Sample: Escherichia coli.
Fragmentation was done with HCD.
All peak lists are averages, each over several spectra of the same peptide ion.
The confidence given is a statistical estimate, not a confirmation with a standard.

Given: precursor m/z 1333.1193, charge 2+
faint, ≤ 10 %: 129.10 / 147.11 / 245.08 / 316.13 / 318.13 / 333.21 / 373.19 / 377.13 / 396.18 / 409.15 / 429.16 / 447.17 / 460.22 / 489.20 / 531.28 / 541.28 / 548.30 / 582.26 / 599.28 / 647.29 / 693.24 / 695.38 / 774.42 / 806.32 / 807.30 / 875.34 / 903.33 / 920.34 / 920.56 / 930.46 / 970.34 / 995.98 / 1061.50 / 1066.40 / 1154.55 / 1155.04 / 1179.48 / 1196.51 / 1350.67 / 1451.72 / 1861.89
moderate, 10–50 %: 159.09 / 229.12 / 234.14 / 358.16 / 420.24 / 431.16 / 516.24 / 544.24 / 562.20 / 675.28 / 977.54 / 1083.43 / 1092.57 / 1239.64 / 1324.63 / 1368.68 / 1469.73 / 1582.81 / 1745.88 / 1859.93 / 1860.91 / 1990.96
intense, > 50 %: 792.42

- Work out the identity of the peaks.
  129.10 is y1-H2O, 147.11 is y1, 159.09 is immonium W, 229.12 is b2, 234.14 is y2, 245.08 is internal DE, 316.13 is internal EW, 318.13 is internal WM, 333.21 is y3, 358.16 is b3, 373.19 is internal PFQ, 377.13 is internal MMN, 409.15 is internal MNY, 420.24 is y4, 429.16 is internal EWM-H2O, 431.16 is internal DEW, 447.17 is internal EWM, 460.22 is internal PFQS, 516.24 is a4, 544.24 is b4, 548.30 is y5, 562.20 is internal DEWM, 647.29 is a5, 675.28 is b5, 695.38 is y6, 774.42 is y7-H2O, 792.42 is y7, 806.32 is b6, 903.33 is b7-NH3, 930.46 is y16++, 977.54 is y9, 995.98 is y17++, 1061.50 is y18++, 1066.40 is b8-NH3, 1083.43 is b8, 1092.57 is y10, 1154.55 is y19++, 1155.04 is y19++ iso1, 1179.48 is b9-NH3, 1196.51 is b9, 1239.64 is y11, 1350.67 is y12-H2O, 1368.68 is y12, 1451.72 is y13-H2O, 1469.73 is y13, 1582.81 is y14, 1745.88 is y15, 1859.93 is y16, 1860.91 is y16 iso1, 1861.89 is y16 iso2, 1990.96 is y17

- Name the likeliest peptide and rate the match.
  IDEWMMNYLTEFDGKPFQSVSK [high]

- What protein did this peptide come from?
  Chaperone protein HtpG (htpG, P0A6Z3), residues 464 to 485.

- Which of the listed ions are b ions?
  b2, b3, b4, b5, b6, b8 and b9.

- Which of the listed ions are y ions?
  y1, y2, y3, y4, y5, y6, y7, y9, y10, y11, y12, y13, y14, y15, y16, y17, y18 and y19.